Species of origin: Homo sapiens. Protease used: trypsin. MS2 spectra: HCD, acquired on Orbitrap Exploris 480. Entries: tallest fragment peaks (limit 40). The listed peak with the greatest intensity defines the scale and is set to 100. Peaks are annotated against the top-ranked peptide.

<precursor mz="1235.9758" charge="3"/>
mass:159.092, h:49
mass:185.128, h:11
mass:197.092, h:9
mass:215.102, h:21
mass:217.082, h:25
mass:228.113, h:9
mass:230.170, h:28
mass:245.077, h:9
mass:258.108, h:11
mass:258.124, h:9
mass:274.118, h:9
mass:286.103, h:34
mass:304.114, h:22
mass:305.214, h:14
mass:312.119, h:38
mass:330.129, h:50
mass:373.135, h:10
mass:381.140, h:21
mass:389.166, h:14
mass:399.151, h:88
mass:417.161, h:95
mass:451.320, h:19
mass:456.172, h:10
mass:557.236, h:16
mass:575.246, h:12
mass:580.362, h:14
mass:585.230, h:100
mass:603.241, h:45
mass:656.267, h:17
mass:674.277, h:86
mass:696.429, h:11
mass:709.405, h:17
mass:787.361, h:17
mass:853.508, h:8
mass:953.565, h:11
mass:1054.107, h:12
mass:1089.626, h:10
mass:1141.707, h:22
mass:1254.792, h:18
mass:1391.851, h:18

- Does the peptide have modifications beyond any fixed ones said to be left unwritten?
  Yes. What should be reported: acetylation on the N-terminus, a TMTpro tag on K25 and a TMTpro tag on K28.

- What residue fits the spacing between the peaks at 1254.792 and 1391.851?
  The spacing of 137.059 matches histidine (H), whose residue mass is 137.059.

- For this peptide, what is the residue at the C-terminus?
  Lysine, i.e. K.

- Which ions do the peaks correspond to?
  451.320 y1 +K(+304.21), 580.362 y2 +E, 709.405 y3 +E, 1141.707 y4 +K(+304.21), 1254.792 y5 +L, 1391.851 y6 +H, 696.429 y6 2+, 853.508 y9 2+ +SNL, 953.565 y11 2+ +SL, 215.102 b2 +(+42.01)-AT, 330.129 b3 +D, 417.161 b4 +S, 603.241 b5 +W, 674.277 b6 +A, 787.361 b7 +L, 197.092 b2-H2O, 312.119 b3-H2O, 399.151 b4-H2O, 585.230 b5-H2O, 656.267 b6-H2O, 389.166 a4, 575.246 a5, 185.128 internal AL, 217.082 internal TD, 245.077 internal DE, 258.108 internal EQ, 258.124 internal WA, 274.118 internal SW, 286.103 internal TDS-H2O, 304.114 internal TDS, 373.135 internal DEQ, 159.092 immonium W, 305.214 cleaved tag

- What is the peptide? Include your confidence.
  (+42.01)-ATDSWALAVDEQEAAAESLSNLHLK(+304.21)EEK(+304.21)
Certainty: very high, 99%